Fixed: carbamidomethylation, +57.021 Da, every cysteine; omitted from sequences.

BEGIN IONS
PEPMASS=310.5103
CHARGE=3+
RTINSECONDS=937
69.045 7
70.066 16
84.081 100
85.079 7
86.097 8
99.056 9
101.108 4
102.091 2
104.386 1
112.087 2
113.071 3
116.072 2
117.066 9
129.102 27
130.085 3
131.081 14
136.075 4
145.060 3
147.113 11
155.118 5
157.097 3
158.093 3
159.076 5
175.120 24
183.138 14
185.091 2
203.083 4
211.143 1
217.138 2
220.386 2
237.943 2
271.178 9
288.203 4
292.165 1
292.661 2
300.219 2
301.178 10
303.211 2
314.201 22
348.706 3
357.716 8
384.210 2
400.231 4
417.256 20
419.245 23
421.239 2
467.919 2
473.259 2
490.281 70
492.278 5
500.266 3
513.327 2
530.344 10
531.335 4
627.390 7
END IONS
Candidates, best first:
#1 GSASPINKR (confidence 0.99)
Mods: none
Error: +0.0 ppm
Explained intensity: 47%
Backbone bonds with an ion: 7 of 8
Neutral mass: 928.509 Da
Order taken from the database: G1-S2
Marked peaks: y1 at 175.120; y2 at 303.211; y3 at 417.256; y4 at 530.344; y5 at 627.390; y5(2+) at 314.201; y6(2+) at 357.716; b2 at 145.060; y1-17 at 158.093; y3-17 at 400.231; y6-18(2+) at 348.706; a2 at 117.066; immonium P at 70.066; immonium K-17 at 84.081; immonium L/I at 86.097; immonium K at 101.108; immonium R-17 at 112.087

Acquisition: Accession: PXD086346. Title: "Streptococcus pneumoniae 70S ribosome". Material from Streptococcus pneumoniae TIGR4 was analysed. Digestion: trypsin. The experiment used Q Exactive HF as its mass spectrometer.